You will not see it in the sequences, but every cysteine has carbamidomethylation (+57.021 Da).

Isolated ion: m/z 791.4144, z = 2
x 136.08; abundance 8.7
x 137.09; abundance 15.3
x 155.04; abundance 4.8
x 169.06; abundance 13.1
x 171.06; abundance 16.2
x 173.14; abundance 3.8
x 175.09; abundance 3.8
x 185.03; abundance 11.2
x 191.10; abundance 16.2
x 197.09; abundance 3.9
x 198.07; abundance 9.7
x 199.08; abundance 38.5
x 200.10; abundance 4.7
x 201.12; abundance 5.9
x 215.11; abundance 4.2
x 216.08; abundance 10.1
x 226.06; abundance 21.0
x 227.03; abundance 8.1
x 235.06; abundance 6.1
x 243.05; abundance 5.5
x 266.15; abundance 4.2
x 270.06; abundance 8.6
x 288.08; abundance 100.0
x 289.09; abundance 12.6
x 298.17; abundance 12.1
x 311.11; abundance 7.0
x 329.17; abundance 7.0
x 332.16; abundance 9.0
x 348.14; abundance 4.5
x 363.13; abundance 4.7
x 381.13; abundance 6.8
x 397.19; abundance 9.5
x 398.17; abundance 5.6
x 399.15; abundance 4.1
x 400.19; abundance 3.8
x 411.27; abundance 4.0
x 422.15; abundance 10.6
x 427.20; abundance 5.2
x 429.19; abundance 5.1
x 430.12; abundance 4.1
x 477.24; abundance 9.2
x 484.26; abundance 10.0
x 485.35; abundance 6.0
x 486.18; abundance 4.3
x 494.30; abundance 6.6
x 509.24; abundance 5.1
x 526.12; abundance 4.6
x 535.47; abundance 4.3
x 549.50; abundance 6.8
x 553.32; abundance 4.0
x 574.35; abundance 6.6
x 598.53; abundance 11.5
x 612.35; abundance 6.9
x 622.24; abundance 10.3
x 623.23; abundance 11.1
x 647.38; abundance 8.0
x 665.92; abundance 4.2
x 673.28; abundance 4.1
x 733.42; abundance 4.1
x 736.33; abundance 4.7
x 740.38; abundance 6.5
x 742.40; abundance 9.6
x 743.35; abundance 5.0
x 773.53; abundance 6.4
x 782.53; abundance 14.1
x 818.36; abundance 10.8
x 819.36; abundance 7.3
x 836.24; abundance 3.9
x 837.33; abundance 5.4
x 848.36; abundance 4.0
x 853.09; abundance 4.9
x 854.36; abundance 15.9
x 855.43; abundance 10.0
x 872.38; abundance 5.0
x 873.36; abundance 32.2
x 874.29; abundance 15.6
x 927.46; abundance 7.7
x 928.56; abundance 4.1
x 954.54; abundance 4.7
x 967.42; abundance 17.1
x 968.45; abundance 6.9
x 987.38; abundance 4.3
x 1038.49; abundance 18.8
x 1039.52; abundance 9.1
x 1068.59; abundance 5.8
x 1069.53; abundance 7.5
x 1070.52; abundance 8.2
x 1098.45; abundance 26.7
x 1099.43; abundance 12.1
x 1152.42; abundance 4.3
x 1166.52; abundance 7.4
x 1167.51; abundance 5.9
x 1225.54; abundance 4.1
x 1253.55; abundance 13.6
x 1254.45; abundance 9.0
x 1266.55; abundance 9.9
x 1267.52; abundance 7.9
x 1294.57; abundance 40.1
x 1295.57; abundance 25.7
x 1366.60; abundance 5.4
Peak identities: 185.03 = y1, 298.17 = y2, 427.20 = y3, 612.35 = y5, 740.38 = y6, 854.36 = y7, 967.42 = y8, 484.26 = y8(2+), 1038.49 = y9, 1166.52 = y10, 1253.55 = y11, 1366.60 = y12, 216.08 = b2, 329.17 = b3, 837.33 = y7-17, 198.07 = b2-18, 199.08 = b2-17, 311.11 = b3-18, 526.12 = b5-18, 1266.55 = b12-18, 782.53 = p-18(2+), 855.43 = y7+i, 968.45 = y8+i, 1039.52 = y9+i, 1167.51 = y10+i, 1254.45 = y11+i
Putative IDs:
1. QSLSQALNQNAELR[+10.0083]	high
Theoretical neutral mass: 1580.8146 Da; Intensity explained: 28%; Bond coverage: 11 of 13; Protein: Oxysterol-binding protein-related protein 6 (OSBPL6, Q9BZF3); Protein positions: 425-438; Organism: Homo sapiens; Precursor neutral mass: 1580.814 Da

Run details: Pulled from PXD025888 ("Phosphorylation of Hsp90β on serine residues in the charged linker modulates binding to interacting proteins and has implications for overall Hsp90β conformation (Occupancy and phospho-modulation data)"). Origin (species): Homo sapiens. MS used: Orbitrap Fusion. Low-resolution MS/MS; allow 0.5 m/z on fragment masses.